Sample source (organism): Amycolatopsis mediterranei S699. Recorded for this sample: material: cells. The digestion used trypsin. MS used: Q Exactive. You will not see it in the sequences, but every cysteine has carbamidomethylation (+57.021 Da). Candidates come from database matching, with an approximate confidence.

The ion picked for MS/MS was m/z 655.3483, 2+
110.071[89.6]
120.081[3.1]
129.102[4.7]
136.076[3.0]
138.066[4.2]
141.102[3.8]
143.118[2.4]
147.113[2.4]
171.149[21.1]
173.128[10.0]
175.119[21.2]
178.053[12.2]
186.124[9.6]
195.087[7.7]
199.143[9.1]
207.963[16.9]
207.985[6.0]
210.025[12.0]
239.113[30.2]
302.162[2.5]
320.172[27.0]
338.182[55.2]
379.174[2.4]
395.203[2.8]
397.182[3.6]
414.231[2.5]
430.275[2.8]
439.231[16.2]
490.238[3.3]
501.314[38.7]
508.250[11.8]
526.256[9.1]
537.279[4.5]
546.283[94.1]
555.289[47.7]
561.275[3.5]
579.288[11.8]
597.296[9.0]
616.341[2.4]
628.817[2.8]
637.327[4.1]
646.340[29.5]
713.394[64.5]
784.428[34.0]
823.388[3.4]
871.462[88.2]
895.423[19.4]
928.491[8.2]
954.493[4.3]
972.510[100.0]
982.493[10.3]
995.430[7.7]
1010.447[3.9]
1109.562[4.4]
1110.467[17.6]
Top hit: SLHTSAPDAAALR (99%)
PTMs: none; Calculated monoisotopic mass: 1308.6786 Da; Precursor mass error: +2.6 ppm; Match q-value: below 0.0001; Precursor neutral mass: 1308.682 Da
Peak assignments: 175.119 is y1; 430.275 is y4; 501.314 is y5; 616.341 is y6; 713.394 is y7; 784.428 is y8; 871.462 is y9; 972.510 is y10; 1109.562 is y11; 555.289 is y11++; 338.182 is b3; 439.231 is b4; 526.256 is b5; 597.296 is b6; 954.493 is y10-H2O; 546.283 is y11-H2O++; 320.172 is b3-H2O; 508.250 is b5-H2O; 579.288 is b6-H2O; 173.128 is a2; 646.340 is precursor-H2O++; 239.113 is int HT; 397.182 is int HTSA; 110.071 is H immonium